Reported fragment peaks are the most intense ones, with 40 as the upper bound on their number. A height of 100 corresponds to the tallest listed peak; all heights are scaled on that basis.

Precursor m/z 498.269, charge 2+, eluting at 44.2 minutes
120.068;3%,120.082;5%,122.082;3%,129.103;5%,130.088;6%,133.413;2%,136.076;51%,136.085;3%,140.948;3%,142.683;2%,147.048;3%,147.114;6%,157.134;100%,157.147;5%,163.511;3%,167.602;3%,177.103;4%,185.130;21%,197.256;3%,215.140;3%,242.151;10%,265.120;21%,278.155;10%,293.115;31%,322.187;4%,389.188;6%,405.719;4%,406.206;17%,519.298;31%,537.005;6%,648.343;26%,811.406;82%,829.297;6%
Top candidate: AIYELQMK, probability 99%
Mods: none
Molecular formula: C45H74N10O13S
Monoisotopic mass: 994.5158 Da
Bond coverage: 5 of 7
From protein: Zinc finger ZZ-type and EF-hand domain-containing protein 1 (ZZEF1, O43149)
Species: Homo sapiens
Ion assignments:
120.068;3% "none",120.082;5% "none",122.082;3% "none",129.103;5% "y1-H2O",130.088;6% "y1-NH3",133.413;2% "none",136.076;51% "imm(Y)",136.085;3% "none",140.948;3% "none",142.683;2% "none",147.048;3% "none",147.114;6% "y1",157.134;100% "a2",157.147;5% "none",163.511;3% "none",167.602;3% "none",177.103;4% "none",185.130;21% "b2",197.256;3% "none",215.140;3% "none",242.151;10% "LQ internal",265.120;21% "YE-CO internal",278.155;10% "y2",293.115;31% "YE internal",322.187;4% "none",389.188;6% "y3-NH3",405.719;4% "none",406.206;17% "none",519.298;31% "y4",537.005;6% "none",648.343;26% "y5",811.406;82% "y6",829.297;6% "none"

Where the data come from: The origin of the sample is Homo sapiens. The digesting enzyme was trypsin. Peptides were fragmented with HCD.